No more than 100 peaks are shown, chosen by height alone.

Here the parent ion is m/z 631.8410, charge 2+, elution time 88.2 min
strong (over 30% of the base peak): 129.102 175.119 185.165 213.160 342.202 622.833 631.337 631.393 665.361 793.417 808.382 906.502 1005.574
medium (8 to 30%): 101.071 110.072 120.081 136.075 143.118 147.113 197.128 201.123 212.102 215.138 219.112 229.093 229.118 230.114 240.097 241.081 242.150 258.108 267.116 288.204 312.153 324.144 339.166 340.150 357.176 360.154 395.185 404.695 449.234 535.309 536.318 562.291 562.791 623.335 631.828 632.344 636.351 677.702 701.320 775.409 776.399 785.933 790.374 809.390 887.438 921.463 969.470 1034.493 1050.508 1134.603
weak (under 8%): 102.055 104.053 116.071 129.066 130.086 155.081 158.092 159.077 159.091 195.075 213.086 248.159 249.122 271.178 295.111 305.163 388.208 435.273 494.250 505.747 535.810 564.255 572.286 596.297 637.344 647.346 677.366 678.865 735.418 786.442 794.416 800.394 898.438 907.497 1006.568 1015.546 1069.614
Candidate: QEVLQETFIR
Confidence: 99%
Mods: none | Formula: C56H91N15O18 | Monoisotopic mass: 1261.6667 Da | Precursor error: +0.6 ppm | Cleavages seen: 9 of 9 | Residues the ladder does not order: none
Fragment ions:
m/z 101.071: a1
m/z 102.055: immonium E
m/z 120.081: immonium F
m/z 158.092: y1-NH3
m/z 175.119: y1
m/z 230.114: a2
m/z 240.097: b2-H2O
m/z 241.081: b2-NH3
m/z 258.108: b2
m/z 271.178: y2-NH3
m/z 288.204: y2
m/z 339.166: b3-H2O
m/z 340.150: b3-NH3
m/z 342.202: int(EVL)
m/z 357.176: b3
m/z 388.208: y6-H2O^2+
m/z 435.273: y3
m/z 536.318: y4
m/z 622.833: precursor-H2O^2+
m/z 623.335: precursor-H2O^2+ isotope
m/z 647.346: y5-H2O
m/z 665.361: y5
m/z 775.409: y6-H2O
m/z 776.399: y6-NH3
m/z 793.417: y6
m/z 794.416: y6 isotope
m/z 906.502: y7
m/z 907.497: y7 isotope
m/z 1005.574: y8
m/z 1006.568: y8 isotope
m/z 1134.603: y9

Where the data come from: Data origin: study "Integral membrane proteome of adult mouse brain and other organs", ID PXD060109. Biological source: Mus musculus. Peptides were produced with trypsin as the protease.